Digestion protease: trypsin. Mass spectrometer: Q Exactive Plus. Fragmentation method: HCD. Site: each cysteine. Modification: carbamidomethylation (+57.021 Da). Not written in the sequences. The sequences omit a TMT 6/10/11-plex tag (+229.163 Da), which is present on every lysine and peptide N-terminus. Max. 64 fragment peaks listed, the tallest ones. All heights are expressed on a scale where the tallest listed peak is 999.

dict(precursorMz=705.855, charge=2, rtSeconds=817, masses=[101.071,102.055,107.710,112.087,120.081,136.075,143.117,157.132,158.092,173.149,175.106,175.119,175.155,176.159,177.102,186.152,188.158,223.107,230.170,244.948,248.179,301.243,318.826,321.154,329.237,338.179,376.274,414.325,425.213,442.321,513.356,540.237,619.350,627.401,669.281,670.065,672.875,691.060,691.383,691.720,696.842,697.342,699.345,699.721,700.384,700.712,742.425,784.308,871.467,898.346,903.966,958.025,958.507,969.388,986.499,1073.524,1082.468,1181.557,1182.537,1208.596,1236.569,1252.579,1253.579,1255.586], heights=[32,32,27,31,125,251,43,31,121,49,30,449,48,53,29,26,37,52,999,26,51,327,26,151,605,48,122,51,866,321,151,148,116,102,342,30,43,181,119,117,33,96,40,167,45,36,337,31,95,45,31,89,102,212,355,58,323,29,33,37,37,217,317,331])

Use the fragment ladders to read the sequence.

The 2+ precursor at m/z 705.855 corresponds to a neutral mass of 1409.695 Da.

y ladder (C-terminus first), start = water + proton (19.018):
y1 175.119: +156.101 = R
y2 338.179: +163.060 = Y
y3 425.213: +87.034 = S
y4 540.237: +115.024 = D
y5 669.281: +129.044 = E
y6 784.308: +115.027 = D
y7 898.346: +114.038 = N
y8 969.388: +71.042 = A
y9 1082.468: +113.080 = L/I
Interval from the last y ion to the full peptide (MH+): 328.23 = V with the terminal +229.16

b ladder from the N-terminus, baseline proton = 1.007:
b1 329.237: +328.230 = V with the terminal +229.16
b2 442.321: +113.084 = L/I
b3 513.356: +71.035 = A
b4 627.401: +114.045 = N
b5 742.425: +115.024 = D
b6 871.467: +129.042 = E
b7 986.499: +115.032 = D
b8 1073.524: +87.025 = S
Remaining mass between the last b ion and MH+ - H2O: 319.17 = a gap that fits R + Y (order open)

Peptide: VIANDEDSYR | calculated mass: 1409.699 Da. These steps cannot tell L from I.

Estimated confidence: almost certain
Labelled peaks: 175.119: y1; 338.179: y2; 425.213: y3; 540.237: y4; 669.281: y5; 784.308: y6; 898.346: y7; 969.388: y8; 1082.468: y9; 329.237: b1; 442.321: b2; 513.356: b3; 627.401: b4; 742.425: b5; 871.467: b6; 986.499: b7; 1073.524: b8; 158.092: y1-NH3; 321.154: y2-NH3; 301.243: a1; 414.325: a2; 696.842: parent-H2O++; 697.342: parent-NH3++; 102.055: imm. E; 112.087: imm. R-NH3; 136.075: imm. Y; 230.170: tag ion